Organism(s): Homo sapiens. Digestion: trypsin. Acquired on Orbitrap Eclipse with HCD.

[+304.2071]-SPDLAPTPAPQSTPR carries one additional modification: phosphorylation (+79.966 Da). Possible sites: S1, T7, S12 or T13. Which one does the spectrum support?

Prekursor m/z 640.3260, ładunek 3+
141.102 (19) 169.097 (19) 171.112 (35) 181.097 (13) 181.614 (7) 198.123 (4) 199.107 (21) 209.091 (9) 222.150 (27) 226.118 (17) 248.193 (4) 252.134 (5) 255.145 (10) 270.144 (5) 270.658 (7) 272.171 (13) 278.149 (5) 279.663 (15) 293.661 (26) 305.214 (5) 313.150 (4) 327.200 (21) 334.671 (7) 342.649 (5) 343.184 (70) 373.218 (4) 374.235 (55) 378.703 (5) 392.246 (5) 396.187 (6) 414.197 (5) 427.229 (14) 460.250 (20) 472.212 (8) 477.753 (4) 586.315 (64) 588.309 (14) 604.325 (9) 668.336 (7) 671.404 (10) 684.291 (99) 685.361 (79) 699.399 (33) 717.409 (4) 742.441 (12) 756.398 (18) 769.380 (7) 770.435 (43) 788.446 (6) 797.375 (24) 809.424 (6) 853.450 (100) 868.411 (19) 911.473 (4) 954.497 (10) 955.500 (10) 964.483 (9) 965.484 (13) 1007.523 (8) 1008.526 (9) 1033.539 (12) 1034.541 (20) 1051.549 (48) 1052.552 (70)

Evidence: b3 at 684.291, b4 at 797.375 and y10 at 1051.549. Fits S1. Does not fit T7. b3 at 684.291, y6 at 685.361 and y8 at 853.450 can be explained by S1 but not by S12. Placement on S1 fits b3 at 684.291, y6 at 685.361 and y8 at 853.450; placement on T13 does not. Result: site S1, [+304.2071]-S[+79.9663]PDLAPTPAPQSTPR.

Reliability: confident, 99%
Fragment assignments: 853.450 is y8 | 684.291 is b3 | 685.361 is y6 | 343.184 is y6^2 | 586.315 is b3-H3PO4 | 1051.549 is y10 | 770.435 is b5-H3PO4 | 171.112 is PT-CO internal | 699.399 is b4-H3PO4 | 797.375 is b4 | 199.107 is PT internal | 460.250 is y4 | 868.411 is b5 | 141.102 is AP-CO internal | 169.097 is AP internal | 756.398 is y7 | 226.118 is PQ internal | 588.309 is y5 | 427.229 is y8^2 | 181.097 is PT-H2O internal | 272.171 is y2 | 1033.539 is y10-H2O | 955.500 is y9 M+1 | 255.145 is y2-NH3 | 954.497 is y9 | 472.212 is b1 | 334.671 is y6-NH3^2 | 668.336 is y6-NH3 | 769.380 is a4 | 252.134 is APT-H2O internal | 414.197 is PQST internal | 305.214 is cleaved tag | 270.144 is APT internal | 378.703 is y7^2 | 313.150 is PQS internal | 477.753 is y9^2 | 373.218 is y3 | 198.123 is PQ-CO internal